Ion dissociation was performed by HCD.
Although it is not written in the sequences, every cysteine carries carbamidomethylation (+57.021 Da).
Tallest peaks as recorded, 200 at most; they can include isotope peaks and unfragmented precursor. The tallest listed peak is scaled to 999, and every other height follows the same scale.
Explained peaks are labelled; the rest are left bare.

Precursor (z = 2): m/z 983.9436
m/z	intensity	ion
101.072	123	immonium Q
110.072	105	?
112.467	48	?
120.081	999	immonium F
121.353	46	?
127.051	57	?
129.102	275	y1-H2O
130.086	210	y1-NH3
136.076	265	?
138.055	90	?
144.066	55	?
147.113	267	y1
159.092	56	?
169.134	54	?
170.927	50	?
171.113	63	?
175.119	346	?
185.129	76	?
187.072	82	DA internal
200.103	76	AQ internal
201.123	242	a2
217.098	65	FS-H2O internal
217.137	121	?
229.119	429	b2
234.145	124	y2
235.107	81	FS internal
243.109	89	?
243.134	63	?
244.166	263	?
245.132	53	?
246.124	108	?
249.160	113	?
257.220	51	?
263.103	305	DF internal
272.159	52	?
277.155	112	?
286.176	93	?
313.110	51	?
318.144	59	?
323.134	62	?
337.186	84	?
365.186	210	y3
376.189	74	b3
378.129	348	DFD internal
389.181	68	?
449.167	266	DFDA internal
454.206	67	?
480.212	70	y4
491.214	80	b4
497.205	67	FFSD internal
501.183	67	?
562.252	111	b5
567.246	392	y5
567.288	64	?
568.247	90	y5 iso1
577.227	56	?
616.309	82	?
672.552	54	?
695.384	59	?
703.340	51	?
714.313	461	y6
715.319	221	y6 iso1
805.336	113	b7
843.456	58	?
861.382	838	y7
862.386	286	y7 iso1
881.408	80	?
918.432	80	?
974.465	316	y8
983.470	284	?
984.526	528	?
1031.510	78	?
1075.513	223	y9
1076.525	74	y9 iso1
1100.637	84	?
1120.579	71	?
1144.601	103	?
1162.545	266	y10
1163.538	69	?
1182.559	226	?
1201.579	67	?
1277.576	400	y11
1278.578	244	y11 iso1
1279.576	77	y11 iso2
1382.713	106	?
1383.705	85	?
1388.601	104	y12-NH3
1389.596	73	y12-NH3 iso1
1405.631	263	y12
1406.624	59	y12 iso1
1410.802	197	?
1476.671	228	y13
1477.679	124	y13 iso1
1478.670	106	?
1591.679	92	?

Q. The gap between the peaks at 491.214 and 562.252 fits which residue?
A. The spacing of 71.038 matches alanine (A), whose residue mass is 71.037.

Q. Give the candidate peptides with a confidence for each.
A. IDFDAQDSTIFFSDMSK [almost certain]

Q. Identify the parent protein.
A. Low-density lipoprotein receptor-related protein 2 (LRP2, P98164), residues 746 to 762.

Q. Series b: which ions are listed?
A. b2, b3, b4, b5 and b7.

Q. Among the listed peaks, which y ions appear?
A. y1, y2, y3, y4, y5, y6, y7, y8, y9, y10, y11, y12 and y13.

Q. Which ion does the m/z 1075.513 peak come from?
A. Assignment for m/z 1075.513: y9, i.e. the last 9 residues (TIFFSDMSK), charge 1+.